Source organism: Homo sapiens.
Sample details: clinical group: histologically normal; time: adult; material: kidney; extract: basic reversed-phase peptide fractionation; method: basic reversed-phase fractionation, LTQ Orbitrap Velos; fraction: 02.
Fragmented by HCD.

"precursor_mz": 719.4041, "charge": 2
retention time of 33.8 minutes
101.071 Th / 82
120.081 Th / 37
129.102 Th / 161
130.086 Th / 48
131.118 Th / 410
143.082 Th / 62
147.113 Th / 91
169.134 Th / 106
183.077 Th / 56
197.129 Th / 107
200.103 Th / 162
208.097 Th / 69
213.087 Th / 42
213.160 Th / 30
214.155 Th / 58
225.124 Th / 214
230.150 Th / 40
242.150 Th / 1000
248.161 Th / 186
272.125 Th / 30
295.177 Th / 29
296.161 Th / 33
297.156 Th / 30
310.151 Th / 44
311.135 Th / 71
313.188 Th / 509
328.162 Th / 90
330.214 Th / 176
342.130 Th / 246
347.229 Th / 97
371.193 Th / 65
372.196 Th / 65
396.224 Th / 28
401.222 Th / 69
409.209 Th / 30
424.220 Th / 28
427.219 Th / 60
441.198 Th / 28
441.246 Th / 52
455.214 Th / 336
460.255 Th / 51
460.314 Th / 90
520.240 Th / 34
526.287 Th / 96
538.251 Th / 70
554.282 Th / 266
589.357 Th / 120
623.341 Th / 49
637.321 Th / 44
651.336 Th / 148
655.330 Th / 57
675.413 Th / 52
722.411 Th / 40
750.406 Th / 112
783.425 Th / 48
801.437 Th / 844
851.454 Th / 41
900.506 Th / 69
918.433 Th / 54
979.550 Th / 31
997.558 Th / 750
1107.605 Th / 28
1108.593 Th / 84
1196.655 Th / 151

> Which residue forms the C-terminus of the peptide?
It is lysine (K).

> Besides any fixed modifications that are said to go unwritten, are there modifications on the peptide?
No reportable modification.

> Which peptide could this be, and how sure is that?
LQAQPVPDELVTK
P(correct): 99%

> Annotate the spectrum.
b2 (242.150); y7 (801.437); y9 (997.558); b3 (313.188); PDEL internal (455.214); PDELV internal (554.282); PDE internal (342.130); b2-NH3 (225.124); y2 (248.161); QA internal (200.103); y1-H2O (129.102); y11 (1196.655); PVPDEL internal (651.336); y5 (589.357); PV internal (197.129); PV-CO internal (169.134); y3 (347.229); y1 (147.113); QAQ internal (328.162); y4 (460.314); y10-NH3 (1108.593); immonium Q (101.071); PVPDE internal (538.251); y7++ (401.222); y8 (900.506); a2 (214.155); PDELVT internal (655.330); b4 (441.246); y1-NH3 (130.086); y7-H2O (783.425); PD internal (213.087); y2-H2O (230.150); b3-NH3 (296.161); y9-H2O (979.550); AQP internal (297.156); PVPD internal (409.209); LV internal (213.160); b3-H2O (295.177); b4-NH3 (424.220); AQPV internal (396.224); VPDE internal (441.198); y10-H2O (1107.605)

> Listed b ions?
b2, b3 and b4.

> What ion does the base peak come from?
The signal at m/z 242.150 is annotated b2: the first 2 residues (LQ), charge 1+.